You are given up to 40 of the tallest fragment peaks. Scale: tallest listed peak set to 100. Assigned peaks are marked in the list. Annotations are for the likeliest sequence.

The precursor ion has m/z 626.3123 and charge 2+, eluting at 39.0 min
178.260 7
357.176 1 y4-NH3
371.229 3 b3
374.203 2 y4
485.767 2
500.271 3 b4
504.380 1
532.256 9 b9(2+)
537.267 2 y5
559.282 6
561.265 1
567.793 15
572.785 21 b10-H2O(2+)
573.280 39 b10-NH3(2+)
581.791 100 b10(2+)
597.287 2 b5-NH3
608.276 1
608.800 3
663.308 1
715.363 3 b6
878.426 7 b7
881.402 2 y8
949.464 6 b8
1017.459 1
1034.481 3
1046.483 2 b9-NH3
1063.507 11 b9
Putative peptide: KEIENTYANVA (confident, 99%)
Precursor mass error: -3.4 ppm
Share of listed intensity explained: 84%
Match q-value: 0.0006
Protein match: Chloride intracellular channel protein 2 (CLIC2, O15247)
Protein's organism: Homo sapiens

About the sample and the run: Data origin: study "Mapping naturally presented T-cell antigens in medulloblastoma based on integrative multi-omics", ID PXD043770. The sample originates from Homo sapiens. Protease treatment was omitted before the peptides were measured. Setup: Orbitrap Fusion Lumos, CID.